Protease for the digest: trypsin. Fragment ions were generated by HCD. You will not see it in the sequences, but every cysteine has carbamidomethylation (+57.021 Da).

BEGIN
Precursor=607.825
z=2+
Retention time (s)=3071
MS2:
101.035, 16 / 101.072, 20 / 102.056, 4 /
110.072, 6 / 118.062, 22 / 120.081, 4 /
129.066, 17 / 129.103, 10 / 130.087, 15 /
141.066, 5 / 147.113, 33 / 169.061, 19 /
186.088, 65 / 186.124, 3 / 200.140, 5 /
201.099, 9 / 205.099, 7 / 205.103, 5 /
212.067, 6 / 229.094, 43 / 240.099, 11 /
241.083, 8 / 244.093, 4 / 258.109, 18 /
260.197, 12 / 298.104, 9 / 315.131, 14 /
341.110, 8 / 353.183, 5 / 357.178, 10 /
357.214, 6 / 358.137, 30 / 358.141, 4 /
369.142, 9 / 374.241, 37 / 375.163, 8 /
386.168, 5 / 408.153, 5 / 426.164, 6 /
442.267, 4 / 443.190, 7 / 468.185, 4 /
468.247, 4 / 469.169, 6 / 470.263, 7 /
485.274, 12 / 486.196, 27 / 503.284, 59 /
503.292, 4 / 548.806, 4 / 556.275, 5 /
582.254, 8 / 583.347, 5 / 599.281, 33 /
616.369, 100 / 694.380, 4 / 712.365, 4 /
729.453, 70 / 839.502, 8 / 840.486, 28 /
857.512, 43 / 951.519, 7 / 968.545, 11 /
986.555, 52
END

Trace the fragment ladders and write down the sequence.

Neutral precursor mass: 1213.635 Da, from m/z 607.825 at charge 2+.

y ladder, starting at 19.018 for water plus a proton, read from the C-terminus:
y1 147.113: +128.095 = K
y2 260.197: +113.084 = L/I
y3 374.241: +114.044 = N
y4 503.284: +129.043 = E
y5 616.369: +113.085 = L/I
y6 729.453: +113.084 = L/I
y7 857.512: +128.059 = Q
y8 986.555: +129.043 = E
What is left from the last y ion to MH+: 228.09 = a gap that may be M + P, or N + N (this step gives no order)

b series, reading in from the N-terminus, initial value a proton (1.007):
b1 101.035: +100.028 = G with the terminal +43.01
b2 229.094: +128.059 = Q
b3 358.137: +129.043 = E
b4 486.196: +128.059 = Q
b5 599.281: +113.085 = L/I
b6 712.365: +113.084 = L/I

The matched peptide is (+43.01)-GQEQLLENIK, calculated mass 1213.630 Da. Caveat: nothing in these steps tells L from I.

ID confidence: 99%
Annotation: 101.04 [b1]; 101.07 [imm(Q)]; 102.06 [imm(E)]; 129.10 [y1-H2O]; 130.09 [y1-NH3]; 147.11 [y1]; 201.10 [a2]; 212.07 [b2-NH3]; 229.09 [b2]; 240.10 [int. QE-H2O]; 244.09 [int. EN]; 258.11 [int. QE]; 260.20 [y2]; 341.11 [b3-NH3]; 357.18 [int. LEN]; 357.21 [y3-NH3]; 358.14 [b3]; 374.24 [y3]; 386.17 [int. QEQ]; 468.19 [b4-H2O]; 469.17 [b4-NH3]; 470.26 [int. LLEN]; 485.27 [y4-H2O]; 486.20 [b4]; 503.28 [y4]; 548.81 [y9-H2O^2]; 582.25 [b5-NH3]; 599.28 [b5]; 616.37 [y5]; 712.37 [b6]; 729.45 [y6]; 839.50 [y7-H2O]; 840.49 [y7-NH3]; 857.51 [y7]; 968.55 [y8-H2O]; 986.56 [y8]